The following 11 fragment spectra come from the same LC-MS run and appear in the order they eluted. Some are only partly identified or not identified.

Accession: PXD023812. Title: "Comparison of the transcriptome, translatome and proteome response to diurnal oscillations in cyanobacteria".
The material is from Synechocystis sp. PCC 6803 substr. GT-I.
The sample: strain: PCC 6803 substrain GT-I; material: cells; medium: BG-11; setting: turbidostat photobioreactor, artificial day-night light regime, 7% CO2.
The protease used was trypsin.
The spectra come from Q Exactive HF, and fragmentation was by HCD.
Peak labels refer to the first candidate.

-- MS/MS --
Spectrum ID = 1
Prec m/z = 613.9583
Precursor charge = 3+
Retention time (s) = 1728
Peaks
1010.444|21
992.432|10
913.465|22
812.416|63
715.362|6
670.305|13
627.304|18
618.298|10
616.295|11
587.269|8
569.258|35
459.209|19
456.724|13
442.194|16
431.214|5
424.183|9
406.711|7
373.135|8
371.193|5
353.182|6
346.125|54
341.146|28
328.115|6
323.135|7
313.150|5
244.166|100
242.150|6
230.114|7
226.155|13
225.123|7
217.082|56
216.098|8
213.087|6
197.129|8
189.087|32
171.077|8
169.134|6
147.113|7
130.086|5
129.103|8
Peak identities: y1+ +K 147.11; y2+ +P 244.17; y5+ +QED 616.30; y6+ +V 715.36; y7+ +P 812.42; y7++ 406.71; y8+ +T 913.47; y11++ +PN(+0.98)Q 627.30; b2+ +SE 217.08; b3+ +E 346.13; b4+ +L 459.21; b5+ +Q 587.27; y1-H2O+ 129.10; y1-NH3+ 130.09; y2-H2O+ 226.16; y11-H2O++ 618.30; b3-H2O+ 328.12; b5-H2O+ 569.26; b9-H2O+ 1010.44; a2+ 189.09; a4+ 431.21; internal-PV-CO 169.13; internal-PV 197.13; internal-PN(+0.98) 213.09; internal-QT 230.11; internal-LQ 242.15; internal-QPN(+0.98) 341.15; internal-ELQ-H2O 353.18; internal-ELQ 371.19; internal-QED 373.14; internal-PN(+0.98)QT 442.19
Likeliest peptide: SEELQPN(+0.98)QTPVQEDPK (0.85); else SEELQPNQ(+0.98)TPVQEDPK (0.10)
The site of the modification is ambiguous.
Bond coverage: 10 of 15
Source protein: High light-inducible protein HliD (hliD, P72932)
Residues the ladder does not order: S1-E2, P6-Q8, Q12-D14

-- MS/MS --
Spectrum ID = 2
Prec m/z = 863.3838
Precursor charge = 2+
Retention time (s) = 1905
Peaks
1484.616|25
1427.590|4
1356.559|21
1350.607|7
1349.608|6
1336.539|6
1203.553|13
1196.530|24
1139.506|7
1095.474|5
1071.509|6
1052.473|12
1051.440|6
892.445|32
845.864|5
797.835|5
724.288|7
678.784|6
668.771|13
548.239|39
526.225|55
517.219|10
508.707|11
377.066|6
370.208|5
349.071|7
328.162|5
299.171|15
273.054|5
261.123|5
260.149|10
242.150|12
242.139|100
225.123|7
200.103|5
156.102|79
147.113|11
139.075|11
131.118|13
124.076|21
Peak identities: y1+ +K 147.11; y8+ 892.45; y9+ +C(+57.02) 1052.47; y10+ +S 1139.51; y11+ +G 1196.53; y12+ +C(+57.02) 1356.56; y12++ 678.78; y13+ +A 1427.59; y14+ +G 1484.62; b2+ +LQ 242.15; b3+ +G 299.17; b4+ +A 370.21; y15-H2O++ 797.84; b2-NH3+ 225.12
Likeliest peptide: LQGAC(+57.02)GSC(+57.02)PS(+27.99)STMTLK (0.25); else LQGAC(+57.02)GSC(+57.02)PSS(+27.99)TMTLK (0.25); else LQGAC(+57.02)GSC(+57.02)PSSTMT(+27.99)LK (0.20); else LQGAC(+57.02)GSC(+57.02)PSST(+27.99)MTLK (0.15)
The site of the modification is ambiguous.
Source protein: NifU protein (ssl2667, P74558)

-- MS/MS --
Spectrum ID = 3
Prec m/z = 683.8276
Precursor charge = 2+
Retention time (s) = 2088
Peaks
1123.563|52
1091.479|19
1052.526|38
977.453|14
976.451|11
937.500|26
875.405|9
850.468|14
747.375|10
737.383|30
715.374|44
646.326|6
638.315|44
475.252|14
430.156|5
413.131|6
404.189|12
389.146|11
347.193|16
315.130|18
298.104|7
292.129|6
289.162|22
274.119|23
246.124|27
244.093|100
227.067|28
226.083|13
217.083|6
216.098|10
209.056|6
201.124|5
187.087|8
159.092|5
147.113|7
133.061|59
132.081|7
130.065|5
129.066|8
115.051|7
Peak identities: y1+ +K 147.11; y3+ +AE 347.19; y4+ +Q 475.25; y5+ +Y 638.32; y6+ +V 737.38; y7+ +L 850.47; y8+ +S 937.50; y9+ +D 1052.53; y10+ +A 1123.56; b2+ +N(+0.98)Q 244.09; b3+ +A 315.13; b4+ +D 430.16; b2-H2O+ 226.08; b2-NH3+ 227.07; b3-NH3+ 298.10; b4-NH3+ 413.13; a2+ 216.10; internal-SL 201.12; internal-YQ 292.13
Likeliest peptide: N(+0.98)QADSLVYQAEK (0.60); else NQ(+0.98)ADSLVYQAEK (0.35)
The site of the modification is ambiguous.
Source protein: Chaperone protein DnaK2 (dnaK2, P22358)

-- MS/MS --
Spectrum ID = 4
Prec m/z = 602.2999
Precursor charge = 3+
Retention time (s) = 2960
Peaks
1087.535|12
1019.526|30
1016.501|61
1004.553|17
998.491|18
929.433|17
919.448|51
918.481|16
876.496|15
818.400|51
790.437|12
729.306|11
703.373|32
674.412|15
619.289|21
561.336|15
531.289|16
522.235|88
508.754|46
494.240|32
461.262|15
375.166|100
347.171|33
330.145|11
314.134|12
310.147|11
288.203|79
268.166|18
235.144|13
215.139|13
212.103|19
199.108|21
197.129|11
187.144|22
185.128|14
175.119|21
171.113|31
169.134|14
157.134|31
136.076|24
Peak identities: y1+ +R 175.12; y2+ +I 288.20; y4+ +QD 531.29; y6+ +TA 703.37; y7+ +D 818.40; y8+ +T 919.45; y9+ +P 1016.50; y9++ 508.75; y10+ +A 1087.54; b2+ +(+26.02)-QG 212.10; b3+ +Y 375.17; b4+ +F 522.24; b5+ +P 619.29; y9-H2O+ 998.49; a3+ 347.17; a4+ 494.24; internal-PV-CO 169.13; internal-VA 171.11; internal-PV 197.13; internal-PT 199.11; internal-PVA 268.17; internal-PTD 314.13; immonium Y 136.08
Likeliest peptide: (+26.02)-QGYFPVAPTDTAQDIR (0.90)
Bond coverage: 12 of 15
Source protein: Glutamine synthetase (glnA, P77961)
Residues the ladder does not order: Q1-G2, T11-A12, Q13-D14

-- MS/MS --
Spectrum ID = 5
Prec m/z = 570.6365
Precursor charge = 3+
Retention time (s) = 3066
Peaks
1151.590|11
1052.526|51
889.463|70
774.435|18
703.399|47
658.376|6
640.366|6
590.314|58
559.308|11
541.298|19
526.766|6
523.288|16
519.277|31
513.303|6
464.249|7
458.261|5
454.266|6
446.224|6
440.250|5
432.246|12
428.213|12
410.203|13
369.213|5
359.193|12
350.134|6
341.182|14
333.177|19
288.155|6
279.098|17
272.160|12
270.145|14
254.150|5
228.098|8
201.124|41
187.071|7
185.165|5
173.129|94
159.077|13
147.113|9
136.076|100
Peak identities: y1+ +K 147.11; y3+ +GE 333.18; y4+ +V 432.25; y5+ +S 519.28; y6+ +A 590.31; y7+ +L 703.40; y8+ +A 774.44; y9+ +N(+0.98) 889.46; y10+ +Y 1052.53; y10++ 526.77; y11+ +V 1151.59; b2+ +SL 201.12; b3+ +A 272.16; b4+ +S 359.19; b5+ +S 446.22; b6+ +I 559.31; b7+ +V 658.38; b3-H2O+ 254.15; b4-H2O+ 341.18; b5-H2O+ 428.21; b6-H2O+ 541.30; b7-H2O+ 640.37; a2+ 173.13; internal-AS 159.08; internal-N(+0.98)A 187.07; internal-SSI-H2O 270.15; internal-YN(+0.98) 279.10; internal-SSI 288.16; internal-YN(+0.98)A 350.13; immonium Y 136.08
Likeliest peptide: SLASSIVYN(+0.98)ALASVGEK (0.99)
Bond coverage: 14 of 16
Source protein: Small ribosomal subunit protein uS7 (rpsG, P74229)
Residues the ladder does not order: S1-L2, G15-E16

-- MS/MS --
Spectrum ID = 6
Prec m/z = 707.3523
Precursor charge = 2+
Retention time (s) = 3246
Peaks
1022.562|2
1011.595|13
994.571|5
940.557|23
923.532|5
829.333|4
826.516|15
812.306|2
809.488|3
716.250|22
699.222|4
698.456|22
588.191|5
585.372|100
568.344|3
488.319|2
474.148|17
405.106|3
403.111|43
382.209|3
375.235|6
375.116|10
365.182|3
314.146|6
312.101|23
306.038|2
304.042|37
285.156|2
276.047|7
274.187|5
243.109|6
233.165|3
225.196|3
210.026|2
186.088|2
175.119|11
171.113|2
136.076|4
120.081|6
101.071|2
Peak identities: -
Likeliest peptide: not identified

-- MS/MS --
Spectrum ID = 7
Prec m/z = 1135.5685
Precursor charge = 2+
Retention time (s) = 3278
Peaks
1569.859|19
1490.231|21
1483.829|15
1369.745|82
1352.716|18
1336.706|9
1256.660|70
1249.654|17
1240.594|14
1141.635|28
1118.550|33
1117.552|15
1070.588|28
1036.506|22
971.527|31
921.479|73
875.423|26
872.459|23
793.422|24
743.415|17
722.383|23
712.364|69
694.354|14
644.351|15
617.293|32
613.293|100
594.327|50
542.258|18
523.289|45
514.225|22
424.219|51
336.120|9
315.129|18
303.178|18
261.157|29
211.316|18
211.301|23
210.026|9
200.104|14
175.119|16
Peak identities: y1+ +R 175.12; y2+ +Q 303.18; y5+ +NQV 644.35; y6+ +V 743.42; y7+ +E 872.46; y8+ +V 971.53; y9+ +V 1070.59; y10+ +A 1141.64; y11+ +N(+0.98) 1256.66; y12+ +L 1369.75; y14+ +SI 1569.86; b3+ +DYG 336.12; y12-NH3+ 1352.72
Likeliest peptide: DYGYTTSILN(+0.98)AVVEVNQVQR (0.99)
Bond coverage: 12 of 19
Source protein: UDP-glucose 6-dehydrogenase (slr1299, P72834)
Residues the ladder does not order: D1-G3, Y4-T6, S7-I8, N16-V18

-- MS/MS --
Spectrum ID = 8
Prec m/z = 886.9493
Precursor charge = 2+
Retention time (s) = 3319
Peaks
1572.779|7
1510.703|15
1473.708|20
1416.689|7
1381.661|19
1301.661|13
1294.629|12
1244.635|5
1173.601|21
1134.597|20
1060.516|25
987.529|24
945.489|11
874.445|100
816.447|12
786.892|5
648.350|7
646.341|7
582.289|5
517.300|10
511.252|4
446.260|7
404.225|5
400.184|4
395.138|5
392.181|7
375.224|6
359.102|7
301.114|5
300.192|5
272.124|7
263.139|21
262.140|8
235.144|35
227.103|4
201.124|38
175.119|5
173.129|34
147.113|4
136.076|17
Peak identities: y1+ +K 147.11; y2+ +N(+0.98) 262.14; y3+ +L 375.22; y4+ +A 446.26; y5+ +A 517.30; y6+ +E 646.34; y8+ +GL 816.45; y9+ +E 945.49; y10+ +D 1060.52; y11+ +L 1173.60; y12+ +A 1244.64; y13+ +G 1301.66; y14+ +D 1416.69; y15+ +G 1473.71; y16+ +V 1572.78; y16++ 786.89; b2+ +SI 201.12; b3+ +V 300.19; b6-H2O+ 511.25; b7-H2O+ 582.29; a2+ 173.13; internal-VGD 272.12; internal-GDGA 301.11
Likeliest peptide: SIVGDGALDEGLEAALN(+0.98)K (0.99)
Bond coverage: 15 of 17
Source protein: Uncharacterized protein slr1128 (slr1128, P72655)
Residues the ladder does not order: S1-I2, G11-L12

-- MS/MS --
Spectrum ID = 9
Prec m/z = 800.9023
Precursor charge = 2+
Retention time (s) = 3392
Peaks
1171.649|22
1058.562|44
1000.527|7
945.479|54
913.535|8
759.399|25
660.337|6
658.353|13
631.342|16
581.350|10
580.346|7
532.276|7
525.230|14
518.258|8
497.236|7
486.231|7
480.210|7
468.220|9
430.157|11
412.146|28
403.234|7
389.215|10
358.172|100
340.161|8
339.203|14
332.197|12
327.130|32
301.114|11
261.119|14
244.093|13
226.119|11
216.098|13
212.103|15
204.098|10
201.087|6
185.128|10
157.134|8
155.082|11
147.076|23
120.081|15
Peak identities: y3+ +RVD 389.22; y4+ +E 518.26; y5+ +L 631.34; y6+ +Q 759.40; y7+ +W 945.48; y8+ +L 1058.56; y9+ +I 1171.65; b3+ +EGN 301.11; b4+ +Q(+0.98) 430.16; b4-H2O+ 412.15; b5-H2O+ 525.23
Likeliest peptide: EGNQ(+0.98)ILWQLERVD (0.65); else EGN(+0.98)QILWQLERVD (0.30)
The site of the modification is ambiguous.
Source protein: Ssl1918 protein (ssl1918, P73031)

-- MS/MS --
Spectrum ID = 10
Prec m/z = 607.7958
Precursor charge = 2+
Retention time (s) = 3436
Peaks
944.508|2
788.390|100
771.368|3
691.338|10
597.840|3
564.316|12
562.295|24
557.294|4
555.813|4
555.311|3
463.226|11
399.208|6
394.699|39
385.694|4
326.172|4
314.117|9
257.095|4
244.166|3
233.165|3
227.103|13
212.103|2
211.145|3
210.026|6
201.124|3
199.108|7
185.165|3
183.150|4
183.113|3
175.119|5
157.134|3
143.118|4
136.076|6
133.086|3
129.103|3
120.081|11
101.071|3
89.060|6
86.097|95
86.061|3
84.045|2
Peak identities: y1+ +R 175.12; y4+ +SNS 463.23; y5+ +V 562.30; y6+ +E 691.34; y7+ +P 788.39; y7++ 394.70; b2+ +C(+39.99)L 257.10; b3+ +G 314.12; y7-NH3+ 771.37; y7-H2O++ 385.69; internal-LP-CO 183.15; internal-PE-CO 199.11; internal-LP 211.15; internal-PE 227.10; internal-PEV 326.17; immonium E-H2O 84.05; immonium L/I 86.10
Likeliest peptide: C(+39.99)LGLPEVSNSR (0.75)

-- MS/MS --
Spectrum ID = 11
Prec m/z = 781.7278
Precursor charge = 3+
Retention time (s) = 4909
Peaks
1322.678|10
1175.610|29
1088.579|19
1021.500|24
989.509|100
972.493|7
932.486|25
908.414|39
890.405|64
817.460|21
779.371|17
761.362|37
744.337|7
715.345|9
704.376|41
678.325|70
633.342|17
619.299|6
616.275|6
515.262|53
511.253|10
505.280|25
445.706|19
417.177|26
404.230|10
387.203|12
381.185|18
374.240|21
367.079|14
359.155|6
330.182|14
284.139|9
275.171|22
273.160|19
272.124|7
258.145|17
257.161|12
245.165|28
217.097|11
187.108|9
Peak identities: y2+ +QK 275.17; y3+ +V 374.24; y4+ +M 505.28; y5+ +Q 633.34; y6+ +A 704.38; y7+ +L 817.46; y8+ +D 932.49; y9+ +G 989.51; y10+ +V 1088.58; y11+ +S 1175.61; y12+ +F 1322.68; b2+ +(+26.02)-VF 273.16; b3+ +N 387.20; b4+ +Q 515.26; b5+ +Y 678.33; b6+ +T 779.37; b7+ +E 908.41; b8+ +L 1021.50; y2-H2O+ 257.16; y2-NH3+ 258.15; b6-H2O+ 761.36; b7-H2O+ 890.41; a2+ 245.17; internal-SV 187.11; internal-VGD 272.12; internal-SVGD 359.16
Likeliest peptide: (+26.02)-VFNQYTELFSVGDLAQMVQK (0.90)
Bond coverage: 17 of 19
Source protein: Sulfolipid biosynthesis protein SqdB (sqdB, P73128)
Residues the ladder does not order: V1-F2, Q19-K20